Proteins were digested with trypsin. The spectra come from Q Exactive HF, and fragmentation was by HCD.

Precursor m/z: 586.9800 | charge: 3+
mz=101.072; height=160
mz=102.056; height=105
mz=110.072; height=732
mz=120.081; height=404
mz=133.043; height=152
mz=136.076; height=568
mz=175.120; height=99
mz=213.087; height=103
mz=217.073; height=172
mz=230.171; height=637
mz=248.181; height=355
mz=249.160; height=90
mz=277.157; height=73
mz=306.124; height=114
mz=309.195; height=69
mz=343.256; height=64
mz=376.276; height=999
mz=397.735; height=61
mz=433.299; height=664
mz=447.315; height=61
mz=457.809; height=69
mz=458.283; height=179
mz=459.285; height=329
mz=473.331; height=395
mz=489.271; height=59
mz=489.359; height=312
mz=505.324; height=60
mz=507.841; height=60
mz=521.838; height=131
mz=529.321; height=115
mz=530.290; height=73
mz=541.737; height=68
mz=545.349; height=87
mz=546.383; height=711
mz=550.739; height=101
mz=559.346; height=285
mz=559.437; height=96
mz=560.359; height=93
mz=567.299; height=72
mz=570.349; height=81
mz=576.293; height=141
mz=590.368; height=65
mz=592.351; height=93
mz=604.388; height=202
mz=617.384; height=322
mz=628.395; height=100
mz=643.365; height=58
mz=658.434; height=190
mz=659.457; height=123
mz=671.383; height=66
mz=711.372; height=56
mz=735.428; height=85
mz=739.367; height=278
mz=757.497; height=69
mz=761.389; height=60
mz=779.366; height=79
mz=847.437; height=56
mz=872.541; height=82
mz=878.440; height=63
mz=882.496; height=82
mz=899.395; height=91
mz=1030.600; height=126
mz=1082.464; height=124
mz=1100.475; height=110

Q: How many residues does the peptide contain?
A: 11 residues.

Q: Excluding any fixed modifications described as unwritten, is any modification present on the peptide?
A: Yes, as follows: a TMT 6/10/11-plex tag on the N-terminus, carbamidomethylation on C2, carbamidomethylation on C5 and a TMT 6/10/11-plex tag on K11.

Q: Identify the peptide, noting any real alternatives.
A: [TMT6plex]-VC[Carbamidomethyl]SYC[Carbamidomethyl]NSILGK[TMT6plex] (0.99)

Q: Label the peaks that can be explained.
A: {"376.276": "y1+", "546.383": "y3+", "433.299": "y2+", "230.171": "tag ion", "136.076": "imm(Y)", "739.367": "b4+", "133.043": "imm(C(cam))", "1082.464": "b7-H2O+", "1100.475": "b7+", "899.395": "b5+", "489.271": "b2+", "711.372": "a4+"}

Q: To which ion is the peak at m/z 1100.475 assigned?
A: Identity of m/z 1100.475: b7+ - the first 7 residues (VCSYCNS), charge 1+.

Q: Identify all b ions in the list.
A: b2, b4, b5 and b7.

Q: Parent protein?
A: LIM domain 7 (Lmo7, A0ABK0LP56), residues 1659 to 1669 (other genes whose proteins hold it: 1).

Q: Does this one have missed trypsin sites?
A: None present.